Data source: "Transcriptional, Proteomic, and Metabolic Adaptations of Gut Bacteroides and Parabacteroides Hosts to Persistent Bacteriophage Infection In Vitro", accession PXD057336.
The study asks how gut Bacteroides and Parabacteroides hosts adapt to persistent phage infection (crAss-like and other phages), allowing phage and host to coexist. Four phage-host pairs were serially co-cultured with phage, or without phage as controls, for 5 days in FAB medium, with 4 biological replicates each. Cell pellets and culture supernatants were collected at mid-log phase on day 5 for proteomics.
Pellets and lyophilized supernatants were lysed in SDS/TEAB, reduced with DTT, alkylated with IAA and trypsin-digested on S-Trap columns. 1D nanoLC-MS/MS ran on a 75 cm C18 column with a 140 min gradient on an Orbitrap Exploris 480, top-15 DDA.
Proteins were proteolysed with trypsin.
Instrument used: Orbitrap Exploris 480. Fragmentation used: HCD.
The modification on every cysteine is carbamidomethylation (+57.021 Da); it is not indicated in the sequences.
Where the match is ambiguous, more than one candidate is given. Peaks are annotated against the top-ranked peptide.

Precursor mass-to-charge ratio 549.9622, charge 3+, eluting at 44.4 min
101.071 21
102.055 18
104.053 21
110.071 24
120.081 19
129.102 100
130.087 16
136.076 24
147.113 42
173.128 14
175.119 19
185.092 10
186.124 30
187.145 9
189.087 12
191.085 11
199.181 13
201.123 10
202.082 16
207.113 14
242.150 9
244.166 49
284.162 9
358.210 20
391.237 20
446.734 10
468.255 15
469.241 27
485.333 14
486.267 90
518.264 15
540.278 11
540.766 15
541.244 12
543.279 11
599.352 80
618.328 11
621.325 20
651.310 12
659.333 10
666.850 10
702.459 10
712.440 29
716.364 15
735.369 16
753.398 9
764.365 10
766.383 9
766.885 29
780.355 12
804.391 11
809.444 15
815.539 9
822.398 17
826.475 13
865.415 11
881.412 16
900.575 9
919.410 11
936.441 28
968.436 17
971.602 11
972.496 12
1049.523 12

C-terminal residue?
Residue: lysine (K).

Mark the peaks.
mz,ion
101.071,imm Q
102.055,imm E
129.102,y1-H2O+
130.087,y1-NH3+
136.076,imm Y
147.113,y1+
173.128,internal VT-CO
201.123,internal VT
202.082,internal NS
242.150,internal IQ
244.166,y2+
358.210,y3+
391.237,b3+
468.255,y4-H2O+
469.241,y4-NH3+
486.267,y4+
599.352,y5+
621.325,b5+
712.440,y6+
735.369,b6+
804.391,b7-H2O+
809.444,y7-NH3+
822.398,b7+
826.475,y7+
919.410,b8-NH3+
936.441,b8+
1049.523,b9+

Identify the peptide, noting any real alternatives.
KYVTENSNLIQNPK, almost certain, 99%

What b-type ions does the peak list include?
b3, b5, b6, b7, b8 and b9.

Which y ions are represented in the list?
y1, y2, y3, y4, y5, y6 and y7.

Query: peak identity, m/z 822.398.
m/z 822.398 is assigned as b7+, that is, the first 7 residues (KYVTENS), charge 1+.